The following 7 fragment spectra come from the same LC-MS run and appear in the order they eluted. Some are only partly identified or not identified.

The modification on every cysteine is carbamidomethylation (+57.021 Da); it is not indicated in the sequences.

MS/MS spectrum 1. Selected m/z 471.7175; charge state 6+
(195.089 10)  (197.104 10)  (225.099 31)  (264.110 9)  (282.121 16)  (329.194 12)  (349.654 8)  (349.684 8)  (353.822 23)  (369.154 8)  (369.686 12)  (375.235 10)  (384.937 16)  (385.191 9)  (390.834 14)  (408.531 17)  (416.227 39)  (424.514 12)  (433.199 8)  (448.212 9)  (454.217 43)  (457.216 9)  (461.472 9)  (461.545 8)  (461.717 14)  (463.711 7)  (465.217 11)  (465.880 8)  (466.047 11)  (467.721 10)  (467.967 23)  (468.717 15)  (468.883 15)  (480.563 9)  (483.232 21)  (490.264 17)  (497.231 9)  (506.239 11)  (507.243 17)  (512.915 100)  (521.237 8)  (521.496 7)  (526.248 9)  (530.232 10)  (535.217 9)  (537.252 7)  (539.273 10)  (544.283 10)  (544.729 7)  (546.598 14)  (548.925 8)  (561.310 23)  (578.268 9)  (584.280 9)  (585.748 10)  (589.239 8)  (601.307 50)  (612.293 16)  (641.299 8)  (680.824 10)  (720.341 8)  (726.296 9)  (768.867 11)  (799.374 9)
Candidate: SGHSGYHHSHTTPQGRSDASHGQSGPR - high
Modifications: none
Calculated mass: 2824.2523 Da
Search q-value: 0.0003
From protein: Filaggrin (FLG, P20930)
Taxon: Homo sapiens
Stretches of unproven order: S1-H3, G5-Y6, H8-T11, Q14-S17, D18-S20, G25-R27
Peak assignments: int(GH) (195.089), int(HS-CO) (197.104), int(HS) (225.099), b3-H2O (264.110), b3 (282.121), y3 (329.194), b4 (369.154), y7++ (369.686), y4 (416.227), precursor-H2O^6 (468.717), precursor-NH3^6 (468.883), y14+++ (480.563), y10-H2O++ (497.231), y10++ (506.239), y15+++ (512.915), b10-H2O++ (535.217), y5 (544.283), y16+++ (546.598), y6-NH3 (584.280), b11-H2O++ (585.748), b6 (589.239), y6 (601.307), int(PQGRSD) (641.299), y14++ (720.341), b7 (726.296), y15++ (768.867)

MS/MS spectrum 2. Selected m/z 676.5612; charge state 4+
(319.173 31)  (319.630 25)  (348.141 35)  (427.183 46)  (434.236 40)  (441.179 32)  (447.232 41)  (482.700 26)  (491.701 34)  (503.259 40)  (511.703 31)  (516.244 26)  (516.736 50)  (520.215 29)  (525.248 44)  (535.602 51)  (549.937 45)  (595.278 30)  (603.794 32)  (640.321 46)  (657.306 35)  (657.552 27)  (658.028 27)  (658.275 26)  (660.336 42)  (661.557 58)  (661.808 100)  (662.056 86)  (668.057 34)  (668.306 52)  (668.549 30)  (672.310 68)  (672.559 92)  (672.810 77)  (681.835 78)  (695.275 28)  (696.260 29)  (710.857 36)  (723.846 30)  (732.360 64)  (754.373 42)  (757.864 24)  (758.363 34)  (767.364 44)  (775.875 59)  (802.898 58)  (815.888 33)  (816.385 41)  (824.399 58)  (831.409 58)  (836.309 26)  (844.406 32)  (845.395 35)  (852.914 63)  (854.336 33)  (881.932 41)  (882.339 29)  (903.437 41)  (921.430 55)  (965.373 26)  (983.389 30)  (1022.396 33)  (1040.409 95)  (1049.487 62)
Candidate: QSESSHGWTGPSTGVRQGSHHEQAR - low
Peak assignments: b6-H2O++ (319.630), b7-H2O++ (348.141), b8-H2O++ (441.179), b9-H2O++ (491.701), y4 (503.259), y9-H2O++ (516.244), y9-NH3++ (516.736), b10-H2O++ (520.215), y9++ (525.248), y5 (640.321), precursor-NH3++++ (672.310), precursor-NH3++++ isotope (672.559), precursor-NH3++++ 2nd isotope (672.810), b7-H2O (695.275), b7-NH3 (696.260), b8-NH3 (882.339), y8 (921.430), b9-NH3 (983.389), b10-NH3 (1040.409), y9 (1049.487)

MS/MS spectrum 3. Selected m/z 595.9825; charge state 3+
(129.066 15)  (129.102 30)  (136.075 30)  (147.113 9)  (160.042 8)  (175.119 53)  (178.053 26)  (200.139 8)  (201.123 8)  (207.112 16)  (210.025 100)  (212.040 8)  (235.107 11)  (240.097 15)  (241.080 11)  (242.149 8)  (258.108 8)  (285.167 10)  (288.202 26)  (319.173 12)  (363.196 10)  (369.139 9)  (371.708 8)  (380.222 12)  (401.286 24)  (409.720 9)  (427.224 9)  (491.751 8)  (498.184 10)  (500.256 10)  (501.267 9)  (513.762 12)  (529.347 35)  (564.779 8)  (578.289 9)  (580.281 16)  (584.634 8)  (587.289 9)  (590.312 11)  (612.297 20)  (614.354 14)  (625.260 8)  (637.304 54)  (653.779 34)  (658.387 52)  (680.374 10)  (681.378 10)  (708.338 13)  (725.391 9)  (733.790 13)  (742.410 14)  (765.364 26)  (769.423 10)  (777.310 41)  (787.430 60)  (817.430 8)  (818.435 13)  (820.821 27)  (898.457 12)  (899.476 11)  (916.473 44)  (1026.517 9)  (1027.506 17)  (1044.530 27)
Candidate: KKDELQQEEEQLLR - high
Modifications: none
Calculated mass: 1784.9268 Da
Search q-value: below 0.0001
From protein: Trichohyalin (TCHH, Q07283)
Taxon: Homo sapiens
Stretches of unproven order: D3-E4
Peak assignments: b2++ (129.102), y1 (175.119), int(QE-H2O) (240.097), int(LQ) (242.149), int(QE) (258.108), y2 (288.202), b6-NH3++ (363.196), b6++ (371.708), y3 (401.286), b7-NH3++ (427.224), b8++ (500.256), b4 (501.267), y8-H2O++ (513.762), y4 (529.347), b9++ (564.779), y9-NH3++ (578.289), precursor-NH3+++ (590.312), b5 (614.354), y5 (658.387), b6 (742.410), y6-H2O (769.423), y6 (787.430), y7-H2O (898.457), y7 (916.473), y8-H2O (1026.517), y8-NH3 (1027.506), y8 (1044.530)

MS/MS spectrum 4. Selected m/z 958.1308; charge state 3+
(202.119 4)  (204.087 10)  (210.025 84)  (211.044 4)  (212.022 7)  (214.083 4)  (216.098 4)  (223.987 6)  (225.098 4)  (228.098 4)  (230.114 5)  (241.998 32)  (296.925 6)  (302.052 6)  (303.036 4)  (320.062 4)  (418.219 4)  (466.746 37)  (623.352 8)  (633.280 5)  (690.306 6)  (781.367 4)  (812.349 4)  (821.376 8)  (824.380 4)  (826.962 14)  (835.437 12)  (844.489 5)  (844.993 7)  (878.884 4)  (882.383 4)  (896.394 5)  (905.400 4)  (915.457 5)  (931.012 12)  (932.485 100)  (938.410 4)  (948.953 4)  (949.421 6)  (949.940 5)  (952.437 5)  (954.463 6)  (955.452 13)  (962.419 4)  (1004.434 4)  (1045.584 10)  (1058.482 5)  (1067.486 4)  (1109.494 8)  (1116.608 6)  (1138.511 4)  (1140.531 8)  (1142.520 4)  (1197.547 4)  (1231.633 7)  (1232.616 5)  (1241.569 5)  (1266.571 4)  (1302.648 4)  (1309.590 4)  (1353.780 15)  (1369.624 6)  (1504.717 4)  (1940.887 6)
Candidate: KGCWTGPPAGQTQSNADALPPDYSVVR - high
Modifications: only the fixed ones
Calculated mass: 2871.3610 Da
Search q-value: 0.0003
From protein: Ly6/PLAUR domain-containing protein 5 (LYPD5, Q6UWN5)
Taxon: Homo sapiens
Stretches of unproven order: K1-T5, P7-A9, G10-Q11, S14-N15, P21-D22, Y23-R27
Peak assignments: int(QT-CO) (202.119), int(QS) (216.098), int(QT) (230.114), y7++ (418.219), y8++ (466.746), y5 (623.352), b5 (633.280), b6 (690.306), b16++ (821.376), y7 (835.437), b17++ (878.884), b18-H2O++ (905.400), y8-NH3 (915.457), y8 (932.485), b9-NH3 (938.410), precursor-NH3+++ (952.437), b9 (955.452), b19-NH3++ (962.419), y9 (1045.584), y10 (1116.608), b11 (1140.531), y11 (1231.633), b12 (1241.569), y12 (1302.648), b13 (1369.624), b19 (1940.887)

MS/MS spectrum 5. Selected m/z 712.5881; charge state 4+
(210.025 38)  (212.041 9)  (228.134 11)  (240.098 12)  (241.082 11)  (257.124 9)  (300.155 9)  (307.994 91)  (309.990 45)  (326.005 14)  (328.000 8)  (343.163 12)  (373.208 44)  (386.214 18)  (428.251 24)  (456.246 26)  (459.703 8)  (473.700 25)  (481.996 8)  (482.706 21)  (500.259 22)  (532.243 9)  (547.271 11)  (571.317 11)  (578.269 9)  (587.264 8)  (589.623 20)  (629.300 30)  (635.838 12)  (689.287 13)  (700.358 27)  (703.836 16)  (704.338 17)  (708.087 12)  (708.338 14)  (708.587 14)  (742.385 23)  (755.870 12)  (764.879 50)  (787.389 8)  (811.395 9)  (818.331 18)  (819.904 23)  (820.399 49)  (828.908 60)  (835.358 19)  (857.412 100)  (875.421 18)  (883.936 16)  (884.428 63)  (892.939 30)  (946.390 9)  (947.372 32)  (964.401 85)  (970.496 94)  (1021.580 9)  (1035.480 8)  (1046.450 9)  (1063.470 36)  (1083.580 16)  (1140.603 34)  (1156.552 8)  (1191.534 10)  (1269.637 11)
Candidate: QYREEEEVQQEEEQLLREEPEK - fairly high
Modifications: none
Calculated mass: 2846.3206 Da
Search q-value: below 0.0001
From protein: Trichohyalin (TCHH, Q07283)
Taxon: Homo sapiens
Stretches of unproven order: Q1-E6, Q14-L16, R17-E19, P20-K22
Peak assignments: int(VQ) (228.134), int(QQ) (257.124), y3 (373.208), b7-H2O++ (473.700), b7++ (482.706), b8++ (532.243), y9++ (571.317), b9-H2O++ (587.264), y10++ (635.838), b5-NH3 (689.287), y11++ (700.358), precursor-H2O++++ (708.087), precursor-NH3++++ (708.338), precursor-NH3++++ isotope (708.587), y12-H2O++ (755.870), y12++ (764.879), y6 (787.389), b6-NH3 (818.331), y13-H2O++ (819.904), y13-NH3++ (820.399), y13++ (828.908), b6 (835.358), y14-H2O++ (883.936), y14-NH3++ (884.428), y14++ (892.939), b7-H2O (946.390), b7-NH3 (947.372), b7 (964.401), a8 (1035.480), b8-NH3 (1046.450), b8 (1063.470), b9 (1191.534)

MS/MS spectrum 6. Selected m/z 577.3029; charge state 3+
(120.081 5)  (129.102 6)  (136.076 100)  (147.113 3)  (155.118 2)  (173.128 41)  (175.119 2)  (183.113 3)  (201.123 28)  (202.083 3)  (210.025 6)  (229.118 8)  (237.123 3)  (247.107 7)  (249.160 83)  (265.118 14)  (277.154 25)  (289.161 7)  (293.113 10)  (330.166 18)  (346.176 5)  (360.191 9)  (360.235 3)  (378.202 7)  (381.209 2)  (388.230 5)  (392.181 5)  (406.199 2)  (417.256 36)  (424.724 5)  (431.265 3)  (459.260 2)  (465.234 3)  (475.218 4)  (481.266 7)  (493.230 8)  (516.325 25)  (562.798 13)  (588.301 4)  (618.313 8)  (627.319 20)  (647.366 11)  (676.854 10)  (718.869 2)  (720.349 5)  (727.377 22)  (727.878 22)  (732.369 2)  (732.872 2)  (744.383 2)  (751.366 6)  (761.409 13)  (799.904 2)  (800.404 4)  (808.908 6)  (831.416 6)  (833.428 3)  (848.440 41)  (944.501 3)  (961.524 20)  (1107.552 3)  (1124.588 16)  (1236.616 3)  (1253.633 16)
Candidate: LYTVEYLSNMVGGRK - high
Modifications: none
Calculated mass: 1728.8869 Da
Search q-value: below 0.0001
From protein: Bleomycin hydrolase (BLMH, Q13867)
Taxon: Homo sapiens
Stretches of unproven order: G13-R14
Peak assignments: y1-H2O (129.102), imm(Y) (136.076), y1 (147.113), int(TV-CO) (173.128), int(TV-H2O) (183.113), int(TV) (201.123), int(SN) (202.083), int(VE) (229.118), int(YT-CO) (237.123), int(YT-H2O) (247.107), a2 (249.160), int(YT) (265.118), b2 (277.154), int(EY) (293.113), int(TVE) (330.166), b3-H2O (360.191), y3 (360.235), b3 (378.202), y7++ (381.209), int(VEY) (392.181), int(EYL) (406.199), y4 (417.256), y8++ (424.724), b4-H2O (459.260), y9++ (481.266), int(YTVE) (493.230), y5 (516.325), y10++ (562.798), b5-H2O (588.301), y11-H2O++ (618.313), y11++ (627.319), y6 (647.366), y12++ (676.854), y13-NH3++ (718.869), y13++ (727.377), y13++ isotope (727.878), y7-NH3 (744.383), b6-H2O (751.366), y7 (761.409), y14-H2O++ (799.904), y14-H2O++ isotope (800.404), y14++ (808.908), y8-NH3 (831.416), y8 (848.440), y9-NH3 (944.501), y9 (961.524), y10-NH3 (1107.552), y10 (1124.588), y11 (1253.633)

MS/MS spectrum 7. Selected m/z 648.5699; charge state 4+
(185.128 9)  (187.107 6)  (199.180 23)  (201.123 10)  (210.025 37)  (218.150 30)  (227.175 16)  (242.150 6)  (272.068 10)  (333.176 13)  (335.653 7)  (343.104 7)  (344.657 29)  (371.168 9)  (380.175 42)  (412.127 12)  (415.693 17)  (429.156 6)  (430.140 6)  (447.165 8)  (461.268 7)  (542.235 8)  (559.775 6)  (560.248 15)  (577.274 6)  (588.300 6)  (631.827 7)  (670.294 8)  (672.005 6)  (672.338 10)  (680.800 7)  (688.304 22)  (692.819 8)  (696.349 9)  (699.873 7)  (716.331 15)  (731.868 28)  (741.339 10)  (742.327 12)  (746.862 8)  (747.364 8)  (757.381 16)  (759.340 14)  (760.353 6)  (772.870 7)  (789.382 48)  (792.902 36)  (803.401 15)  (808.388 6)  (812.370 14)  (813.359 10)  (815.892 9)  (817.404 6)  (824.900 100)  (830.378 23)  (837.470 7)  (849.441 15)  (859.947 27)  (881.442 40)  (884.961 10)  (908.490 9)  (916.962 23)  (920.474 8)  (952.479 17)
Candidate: QCASLQAAIADAEQRGEM[Oxidation]ALKDAK - high
Modifications: oxidation on M18
Calculated mass: 2590.2479 Da
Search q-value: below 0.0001
From protein: Keratin, type II cytoskeletal 6C (KRT6C, P48668)
Taxon: Homo sapiens
Stretches of unproven order: Q1-S4, Q14-L20, A23-K24
Peak assignments: int(AI) (185.128), y2-NH3 (201.123), y2 (218.150), int(LQ) (242.150), b2-NH3 (272.068), y3 (333.176), b3-NH3 (343.104), b4-H2O (429.156), b4-NH3 (430.140), b4 (447.165), y4 (461.268), b5-H2O (542.235), b5 (560.248), y11++ (631.827), b6-H2O (670.294), b6 (688.304), y12++ (696.349), y13-CH4SO++ (699.873), y13++ (731.868), b7-H2O (741.339), y14-CH4SO++ (757.381), b7 (759.340), y14++ (789.382), y15-CH4SO++ (792.902), b8-H2O (812.370), b8-NH3 (813.359), y15-H2O++ (815.892), y15++ (824.900), b8 (830.378), y16-CH4SO++ (849.441), y16++ (881.442), y17-CH4SO++ (884.961), y17++ (916.962), y18-CH4SO++ (920.474), y18++ (952.479)

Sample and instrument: This one is from Homo sapiens. Sample details: material: reconstructed human epidermis. Proteolytic enzyme: trypsin. Instrument = Q Exactive HF.